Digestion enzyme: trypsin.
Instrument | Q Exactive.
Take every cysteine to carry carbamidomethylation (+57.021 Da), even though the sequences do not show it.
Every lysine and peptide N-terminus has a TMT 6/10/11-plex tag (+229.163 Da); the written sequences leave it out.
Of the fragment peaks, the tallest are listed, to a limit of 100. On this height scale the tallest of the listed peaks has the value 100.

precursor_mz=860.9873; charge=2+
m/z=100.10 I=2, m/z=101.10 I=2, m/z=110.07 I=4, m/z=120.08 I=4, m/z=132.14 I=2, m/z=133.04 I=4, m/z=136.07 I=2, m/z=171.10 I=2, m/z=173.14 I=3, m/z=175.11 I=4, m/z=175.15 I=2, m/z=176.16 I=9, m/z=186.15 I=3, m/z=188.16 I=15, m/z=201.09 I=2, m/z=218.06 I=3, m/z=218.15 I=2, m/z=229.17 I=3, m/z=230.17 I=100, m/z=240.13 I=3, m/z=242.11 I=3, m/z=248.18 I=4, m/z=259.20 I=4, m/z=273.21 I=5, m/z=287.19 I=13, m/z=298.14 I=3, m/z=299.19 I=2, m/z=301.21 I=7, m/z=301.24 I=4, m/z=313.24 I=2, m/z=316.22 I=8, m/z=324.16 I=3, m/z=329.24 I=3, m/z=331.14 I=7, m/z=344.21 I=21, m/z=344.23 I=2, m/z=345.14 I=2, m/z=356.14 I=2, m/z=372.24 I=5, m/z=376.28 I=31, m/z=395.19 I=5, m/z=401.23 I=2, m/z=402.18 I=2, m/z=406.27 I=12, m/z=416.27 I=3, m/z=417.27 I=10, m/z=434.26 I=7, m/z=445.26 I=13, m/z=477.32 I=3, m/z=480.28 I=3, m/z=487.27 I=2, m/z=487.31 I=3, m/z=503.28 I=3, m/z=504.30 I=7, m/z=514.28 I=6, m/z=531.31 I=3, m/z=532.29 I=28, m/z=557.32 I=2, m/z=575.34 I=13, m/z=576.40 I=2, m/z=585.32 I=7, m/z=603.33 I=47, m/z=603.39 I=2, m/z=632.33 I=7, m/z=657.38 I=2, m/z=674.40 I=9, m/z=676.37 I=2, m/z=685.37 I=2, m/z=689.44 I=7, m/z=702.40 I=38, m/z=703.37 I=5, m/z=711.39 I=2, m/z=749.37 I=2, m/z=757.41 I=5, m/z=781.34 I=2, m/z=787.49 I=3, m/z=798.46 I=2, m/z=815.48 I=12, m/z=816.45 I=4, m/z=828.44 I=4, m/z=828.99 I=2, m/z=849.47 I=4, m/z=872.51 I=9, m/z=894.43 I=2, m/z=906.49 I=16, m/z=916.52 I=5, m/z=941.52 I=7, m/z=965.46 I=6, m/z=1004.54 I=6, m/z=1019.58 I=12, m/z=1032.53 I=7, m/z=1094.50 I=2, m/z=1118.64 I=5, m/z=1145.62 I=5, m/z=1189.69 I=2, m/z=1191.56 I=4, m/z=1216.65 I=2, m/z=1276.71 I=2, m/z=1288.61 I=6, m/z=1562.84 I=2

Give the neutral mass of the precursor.
1719.960 Da, obtained as 2 × (m/z − 1.00728).

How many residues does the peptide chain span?
It contains 12 residues.

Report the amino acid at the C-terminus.
K, lysine.

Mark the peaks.
376.28	y1 +K
689.44	y4 +LAE
849.47	y5 +C
906.49	y6 +G
1019.58	y7 +L
1118.64	y8 +V
1189.69	y9 +A
1276.71	y10 +S
344.21	b1 +N
445.26	b2 +T
532.29	b3 +S
603.33	b4 +A
702.40	b5 +V
815.48	b6 +L
872.51	b7 +G
1032.53	b8 +C
1145.62	b9 +L
1216.65	b10 +A
487.31	y2-H2O
514.28	b3-H2O
585.32	b4-H2O
685.37	b5-NH3
798.46	b6-NH3
316.22	a1
417.27	a2
504.30	a3
575.34	a4
674.40	a5
787.49	a6
1004.54	a8
201.09	int(AE)
218.06	int(GC)
331.14	int(LGC)
402.18	int(GCLA)
230.17	cleaved tag

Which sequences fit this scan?
NTSAVLGCLAEK
Match confidence: 0.99

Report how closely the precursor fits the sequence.
Theory gives m/z 860.9870; the error is then +0.3 ppm.

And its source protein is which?
RING finger and SPRY domain-containing protein 1 (RSPRY1, Q96DX4), residues 201 to 212.

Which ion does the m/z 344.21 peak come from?
That's b1 at m/z 344.21, in other words the first residue (N), charge 1+.